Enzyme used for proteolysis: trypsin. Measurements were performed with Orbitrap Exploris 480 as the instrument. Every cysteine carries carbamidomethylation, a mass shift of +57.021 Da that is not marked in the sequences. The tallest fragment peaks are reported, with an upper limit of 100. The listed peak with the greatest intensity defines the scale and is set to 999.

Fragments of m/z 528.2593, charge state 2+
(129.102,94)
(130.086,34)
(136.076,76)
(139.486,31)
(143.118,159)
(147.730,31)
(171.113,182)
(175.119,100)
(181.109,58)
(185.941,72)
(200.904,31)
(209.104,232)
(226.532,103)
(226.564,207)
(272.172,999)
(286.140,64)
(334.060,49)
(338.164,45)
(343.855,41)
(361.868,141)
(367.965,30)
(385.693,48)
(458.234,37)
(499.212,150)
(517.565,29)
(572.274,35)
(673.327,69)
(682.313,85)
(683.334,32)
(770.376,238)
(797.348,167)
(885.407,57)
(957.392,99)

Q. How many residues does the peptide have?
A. A total of 10 residues.

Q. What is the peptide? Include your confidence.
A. VADPTNADPR [firm]

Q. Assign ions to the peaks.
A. a2 143.118, b2 171.113, y1 175.119, y2 272.172, b3 286.140, y7++ 385.693, y4 458.234, internal-PTNAD 499.212, y5 572.274, y6 673.327, y7 770.376, y8 885.407

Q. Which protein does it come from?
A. O-methyltransferase family 3 protein (FOMPIDRAFT_1110334, S8ELL7, Fomitopsis schrenkii), residues 175 to 184.

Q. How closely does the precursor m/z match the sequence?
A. The calculated m/z is 528.2594, so the error is -0.3 ppm.